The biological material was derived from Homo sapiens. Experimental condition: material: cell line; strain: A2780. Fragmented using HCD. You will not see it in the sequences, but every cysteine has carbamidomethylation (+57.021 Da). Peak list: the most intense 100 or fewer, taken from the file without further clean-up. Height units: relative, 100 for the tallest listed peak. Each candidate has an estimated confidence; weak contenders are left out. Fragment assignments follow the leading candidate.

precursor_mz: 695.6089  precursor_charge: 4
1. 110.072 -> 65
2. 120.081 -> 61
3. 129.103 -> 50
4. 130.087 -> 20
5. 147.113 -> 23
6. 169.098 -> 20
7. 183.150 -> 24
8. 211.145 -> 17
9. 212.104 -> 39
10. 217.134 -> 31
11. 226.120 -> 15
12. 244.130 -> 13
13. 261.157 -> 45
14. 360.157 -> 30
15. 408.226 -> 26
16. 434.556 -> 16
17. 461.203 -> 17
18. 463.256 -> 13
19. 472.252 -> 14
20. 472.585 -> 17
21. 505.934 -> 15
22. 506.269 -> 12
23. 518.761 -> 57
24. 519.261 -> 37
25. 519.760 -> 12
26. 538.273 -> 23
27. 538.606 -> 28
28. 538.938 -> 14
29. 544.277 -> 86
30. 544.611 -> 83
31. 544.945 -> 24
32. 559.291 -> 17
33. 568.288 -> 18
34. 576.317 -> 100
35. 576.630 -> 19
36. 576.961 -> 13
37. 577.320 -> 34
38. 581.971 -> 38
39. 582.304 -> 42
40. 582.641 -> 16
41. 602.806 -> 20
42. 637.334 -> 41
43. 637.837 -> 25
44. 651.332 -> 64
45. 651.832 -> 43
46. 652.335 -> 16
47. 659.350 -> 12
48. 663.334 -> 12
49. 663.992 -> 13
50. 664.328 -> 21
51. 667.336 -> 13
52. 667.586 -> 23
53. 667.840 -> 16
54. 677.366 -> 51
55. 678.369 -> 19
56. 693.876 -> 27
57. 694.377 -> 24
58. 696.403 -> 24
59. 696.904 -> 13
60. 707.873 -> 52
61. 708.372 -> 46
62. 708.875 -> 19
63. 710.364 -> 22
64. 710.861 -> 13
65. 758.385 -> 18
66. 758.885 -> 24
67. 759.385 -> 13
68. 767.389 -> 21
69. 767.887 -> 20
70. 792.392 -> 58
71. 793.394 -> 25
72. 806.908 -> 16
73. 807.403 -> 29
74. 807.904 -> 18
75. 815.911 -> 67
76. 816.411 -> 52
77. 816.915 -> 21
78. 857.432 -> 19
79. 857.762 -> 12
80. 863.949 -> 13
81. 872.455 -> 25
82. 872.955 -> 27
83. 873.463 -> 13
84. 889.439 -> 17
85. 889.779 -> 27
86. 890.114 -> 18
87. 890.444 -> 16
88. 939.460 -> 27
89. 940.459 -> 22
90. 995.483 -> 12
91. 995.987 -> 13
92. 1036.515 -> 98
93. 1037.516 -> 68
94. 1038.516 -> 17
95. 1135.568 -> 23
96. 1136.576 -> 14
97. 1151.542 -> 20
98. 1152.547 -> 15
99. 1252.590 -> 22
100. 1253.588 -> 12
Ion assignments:
y1: 147.11
y2: 261.16
y3: 408.23
y5: 576.32
y6: 677.37
y7: 792.39
y8: 939.46
y9: 1036.52
y9²⁺: 518.76
y10: 1151.54
y11: 1252.59
y24³⁺: 889.44
y24⁴⁺: 667.34
b2: 211.15
b13²⁺: 707.87
b13³⁺: 472.25
b16²⁺: 872.46
b16³⁺: 581.97
y1-H2O: 129.10
y1-NH3: 130.09
y2-NH3: 244.13
y5-NH3: 559.29
y6-H2O: 659.35
a2: 183.15
internal PA: 169.10
internal PN: 212.10
internal DPF: 360.16
internal TDPF: 461.20
imm. H: 110.07
imm. F: 120.08
b13³⁺ M+1: 472.59
y9²⁺ M+1: 519.26
y9²⁺ M+2: 519.76
y5 M+1: 577.32
b16³⁺ M+1: 582.30
b16³⁺ M+2: 582.64
y24⁴⁺ M+1: 667.59
y24⁴⁺ M+2: 667.84
y6 M+1: 678.37
b13²⁺ M+1: 708.37
b13²⁺ M+2: 708.88
y7 M+1: 793.39
b16²⁺ M+1: 872.96
b16²⁺ M+2: 873.46
y24³⁺ M+1: 889.78
y24³⁺ M+2: 890.11
y24³⁺ M+3: 890.44
y8 M+1: 940.46
y9 M+1: 1037.52
y9 M+2: 1038.52
y10 M+1: 1152.55
y11 M+1: 1253.59
Call: IPNNGLPRPNFGHLTDPFDTPAFNK
Estimated confidence: firm
Mods: none
Calculated mass: 2778.3878 Da
Precursor mass error: +6.7 ppm
Bond coverage: 13 of 24
Protein match: Nardilysin (NRDC, O43847)
Protein positions: 403-427
Organism: Homo sapiens
Measured neutral mass: 2778.406 Da